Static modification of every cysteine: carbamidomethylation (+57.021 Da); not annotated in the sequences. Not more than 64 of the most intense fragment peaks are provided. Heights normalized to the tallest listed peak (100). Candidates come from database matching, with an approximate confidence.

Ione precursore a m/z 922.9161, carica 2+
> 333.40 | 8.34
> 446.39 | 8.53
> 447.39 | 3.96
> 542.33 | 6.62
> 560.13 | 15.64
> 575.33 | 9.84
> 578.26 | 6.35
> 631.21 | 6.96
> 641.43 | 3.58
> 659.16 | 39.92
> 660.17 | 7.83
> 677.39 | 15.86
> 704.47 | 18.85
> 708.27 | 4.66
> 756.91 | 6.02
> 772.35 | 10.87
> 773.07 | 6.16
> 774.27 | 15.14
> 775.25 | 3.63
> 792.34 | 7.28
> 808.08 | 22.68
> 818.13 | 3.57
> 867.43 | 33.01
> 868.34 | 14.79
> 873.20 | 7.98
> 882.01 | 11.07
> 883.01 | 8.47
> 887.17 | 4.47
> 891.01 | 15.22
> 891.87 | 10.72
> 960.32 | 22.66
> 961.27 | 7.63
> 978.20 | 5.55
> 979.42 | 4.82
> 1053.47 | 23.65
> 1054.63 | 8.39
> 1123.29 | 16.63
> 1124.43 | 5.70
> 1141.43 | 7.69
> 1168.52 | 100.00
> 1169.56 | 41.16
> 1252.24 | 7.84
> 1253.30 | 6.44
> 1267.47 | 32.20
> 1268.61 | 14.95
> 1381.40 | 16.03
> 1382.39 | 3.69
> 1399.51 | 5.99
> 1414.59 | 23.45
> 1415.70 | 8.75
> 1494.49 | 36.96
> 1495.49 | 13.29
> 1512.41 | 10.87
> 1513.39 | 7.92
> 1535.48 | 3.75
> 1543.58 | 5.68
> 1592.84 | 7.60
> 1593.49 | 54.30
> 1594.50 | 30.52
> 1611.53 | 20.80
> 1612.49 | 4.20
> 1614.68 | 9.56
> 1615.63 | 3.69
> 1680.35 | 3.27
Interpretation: (ac)-TSAEM(ox)VDWYEELVSK
ID confidence: 40%
Other possibilities: another sequence or form (confidence 60%)
Observed mass: 1843.818 Da
Peak labels:
> 333.40 | 8.34 (y3+)
> 446.39 | 8.53 (y4+)
> 447.39 | 3.96 (none)
> 542.33 | 6.62 (none)
> 560.13 | 15.64 (b5-H2O+)
> 575.33 | 9.84 (y5+)
> 578.26 | 6.35 (b5+)
> 631.21 | 6.96 (none)
> 641.43 | 3.58 (none)
> 659.16 | 39.92 (b6-H2O+)
> 660.17 | 7.83 (b6-H2O+ M+1)
> 677.39 | 15.86 (b6+)
> 704.47 | 18.85 (y6+)
> 708.27 | 4.66 (none)
> 756.91 | 6.02 (none)
> 772.35 | 10.87 (y12++)
> 773.07 | 6.16 (none)
> 774.27 | 15.14 (b7-H2O+)
> 775.25 | 3.63 (b7-H2O+ M+1)
> 792.34 | 7.28 (b7+)
> 808.08 | 22.68 (y13++)
> 818.13 | 3.57 (none)
> 867.43 | 33.01 (y7+)
> 868.34 | 14.79 (y7+ M+1)
> 873.20 | 7.98 (none)
> 882.01 | 11.07 (none)
> 883.01 | 8.47 (none)
> 887.17 | 4.47 (none)
> 891.01 | 15.22 (none)
> 891.87 | 10.72 (none)
> 960.32 | 22.66 (b8-H2O+)
> 961.27 | 7.63 (b8-H2O+ M+1)
> 978.20 | 5.55 (b8+)
> 979.42 | 4.82 (none)
> 1053.47 | 23.65 (y8+)
> 1054.63 | 8.39 (y8+ M+1)
> 1123.29 | 16.63 (b9-H2O+)
> 1124.43 | 5.70 (b9-H2O+ M+1)
> 1141.43 | 7.69 (b9+)
> 1168.52 | 100.00 (y9+)
> 1169.56 | 41.16 (y9+ M+1)
> 1252.24 | 7.84 (none)
> 1253.30 | 6.44 (none)
> 1267.47 | 32.20 (y10+)
> 1268.61 | 14.95 (y10+ M+1)
> 1381.40 | 16.03 (b11-H2O+)
> 1382.39 | 3.69 (b11-H2O+ M+1)
> 1399.51 | 5.99 (b11+)
> 1414.59 | 23.45 (y11+)
> 1415.70 | 8.75 (y11+ M+1)
> 1494.49 | 36.96 (b12-H2O+)
> 1495.49 | 13.29 (b12-H2O+ M+1)
> 1512.41 | 10.87 (b12+)
> 1513.39 | 7.92 (b12+ M+1)
> 1535.48 | 3.75 (none)
> 1543.58 | 5.68 (y12+)
> 1592.84 | 7.60 (none)
> 1593.49 | 54.30 (none)
> 1594.50 | 30.52 (none)
> 1611.53 | 20.80 (b13+)
> 1612.49 | 4.20 (b13+ M+1)
> 1614.68 | 9.56 (y13+)
> 1615.63 | 3.69 (y13+ M+1)
> 1680.35 | 3.27 (none)

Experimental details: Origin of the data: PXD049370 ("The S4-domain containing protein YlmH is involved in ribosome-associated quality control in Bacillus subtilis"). Sample organism: Bacillus subtilis subsp. subtilis str. 168. Experimental condition: strain: 168; material: cells; medium: LB; extract: anti-FLAG affinity pull-down, in-gel tryptic digest. Cleavage enzyme: trypsin. The experiment used Q Exactive Plus as its mass spectrometer. Fragment masses are of low resolution, good to about 0.5 m/z.